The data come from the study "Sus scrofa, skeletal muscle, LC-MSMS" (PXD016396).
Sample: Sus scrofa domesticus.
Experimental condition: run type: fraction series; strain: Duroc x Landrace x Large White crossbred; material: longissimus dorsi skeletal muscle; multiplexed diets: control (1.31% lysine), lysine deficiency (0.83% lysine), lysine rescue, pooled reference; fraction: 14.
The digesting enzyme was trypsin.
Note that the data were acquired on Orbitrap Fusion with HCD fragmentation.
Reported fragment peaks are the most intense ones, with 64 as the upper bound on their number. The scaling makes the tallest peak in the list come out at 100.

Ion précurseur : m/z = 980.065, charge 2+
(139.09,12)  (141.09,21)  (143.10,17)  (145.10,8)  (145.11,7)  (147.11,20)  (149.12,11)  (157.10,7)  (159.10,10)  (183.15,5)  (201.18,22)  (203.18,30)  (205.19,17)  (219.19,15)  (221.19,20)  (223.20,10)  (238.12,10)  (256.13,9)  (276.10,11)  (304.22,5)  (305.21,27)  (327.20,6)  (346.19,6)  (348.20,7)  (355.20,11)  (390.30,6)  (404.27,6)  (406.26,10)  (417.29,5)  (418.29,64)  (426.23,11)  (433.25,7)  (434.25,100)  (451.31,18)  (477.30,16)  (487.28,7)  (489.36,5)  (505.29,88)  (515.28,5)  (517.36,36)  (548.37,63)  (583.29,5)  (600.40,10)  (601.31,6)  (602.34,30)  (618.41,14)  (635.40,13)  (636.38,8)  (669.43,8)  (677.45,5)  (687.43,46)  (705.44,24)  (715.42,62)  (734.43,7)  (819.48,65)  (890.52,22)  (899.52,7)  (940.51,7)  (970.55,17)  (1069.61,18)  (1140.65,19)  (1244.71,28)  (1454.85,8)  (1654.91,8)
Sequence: (itraq8)-EAPIPSAVAPSSPK(itraq8)
How sure: very strong
Modifications: an iTRAQ 8-plex tag on the N-terminus and an iTRAQ 8-plex tag on K14 | Formula: C74[13C]14H147N21[15N]2O26 | Share of listed intensity explained: 56% | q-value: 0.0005
Assigned peaks:
(139.09,12)(?)  (141.09,21)(?)  (143.10,17)(?)  (145.10,8)(?)  (145.11,7)(?)  (147.11,20)(?)  (149.12,11)(?)  (157.10,7)(?)  (159.10,10)(?)  (183.15,5)(?)  (201.18,22)(?)  (203.18,30)(?)  (205.19,17)(?)  (219.19,15)(?)  (221.19,20)(?)  (223.20,10)(?)  (238.12,10)(int. PSA-H2O)  (256.13,9)(int. PSA)  (276.10,11)(?)  (304.22,5)(?)  (305.21,27)(?)  (327.20,6)(?)  (346.19,6)(?)  (348.20,7)(?)  (355.20,11)(int. PSAV)  (390.30,6)(?)  (404.27,6)(?)  (406.26,10)(a1)  (417.29,5)(?)  (418.29,64)(?)  (426.23,11)(int. PSAVA)  (433.25,7)(?)  (434.25,100)(b1)  (451.31,18)(y1)  (477.30,16)(a2)  (487.28,7)(b2-H2O)  (489.36,5)(?)  (505.29,88)(b2)  (515.28,5)(?)  (517.36,36)(?)  (548.37,63)(y2)  (583.29,5)(?)  (600.40,10)(?)  (601.31,6)(?)  (602.34,30)(b3)  (618.41,14)(?)  (635.40,13)(y3)  (636.38,8)(?)  (669.43,8)(?)  (677.45,5)(?)  (687.43,46)(a4)  (705.44,24)(?)  (715.42,62)(b4)  (734.43,7)(?)  (819.48,65)(y5)  (890.52,22)(y6)  (899.52,7)(b6)  (940.51,7)(?)  (970.55,17)(b7)  (1069.61,18)(b8)  (1140.65,19)(b9)  (1244.71,28)(y10)  (1454.85,8)(y12)  (1654.91,8)(?)